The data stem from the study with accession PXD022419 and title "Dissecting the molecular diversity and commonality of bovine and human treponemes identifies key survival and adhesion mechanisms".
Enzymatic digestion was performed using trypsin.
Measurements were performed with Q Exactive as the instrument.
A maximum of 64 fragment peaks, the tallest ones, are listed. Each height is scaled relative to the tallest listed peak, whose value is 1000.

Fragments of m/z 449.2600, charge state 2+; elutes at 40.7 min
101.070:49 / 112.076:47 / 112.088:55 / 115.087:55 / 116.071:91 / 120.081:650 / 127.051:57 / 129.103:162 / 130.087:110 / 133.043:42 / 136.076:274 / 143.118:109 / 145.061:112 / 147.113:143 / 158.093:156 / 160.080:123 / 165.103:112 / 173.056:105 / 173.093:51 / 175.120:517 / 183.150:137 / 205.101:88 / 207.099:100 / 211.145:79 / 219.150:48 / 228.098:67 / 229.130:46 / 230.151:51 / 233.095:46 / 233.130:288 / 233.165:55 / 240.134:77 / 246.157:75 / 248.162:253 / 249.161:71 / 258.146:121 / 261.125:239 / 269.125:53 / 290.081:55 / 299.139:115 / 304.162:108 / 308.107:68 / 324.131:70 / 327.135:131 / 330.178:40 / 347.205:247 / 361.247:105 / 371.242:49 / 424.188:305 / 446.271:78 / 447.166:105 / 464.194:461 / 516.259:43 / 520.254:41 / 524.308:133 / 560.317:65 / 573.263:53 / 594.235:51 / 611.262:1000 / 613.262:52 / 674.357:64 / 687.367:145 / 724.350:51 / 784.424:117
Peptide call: LPYYITK
Conf.: 0.99
PTMs: none | Share of listed intensity explained: 20% | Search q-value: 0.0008 | Protein: Acetyltransferase (GNAT) domain protein (TPHV1_420005, A0A0B7GVK6) | Precursor neutral mass: 896.505 Da | Residues whose order the peaks leave open: none
Explained peaks: Y immonium = 136.076 | y2+ = 248.162 | y1-H2O+ = 129.103 | y5+ = 687.367 | y1+ = 147.113 | a2+ = 183.150 | y4+ = 524.308 | y6+ = 784.424 | y1-NH3+ = 130.087 | y3+ = 361.247 | b2+ = 211.145 | y2-H2O+ = 230.151
Probably co-isolated: MTSGLLANNVTAR (3+, m/z 449.91): y1+ = 175.120 | b2+ = 233.095 | y2+ = 246.157 | y3+ = 347.205 | y4+ = 446.271 | y5+ = 560.317 | b7+ = 674.357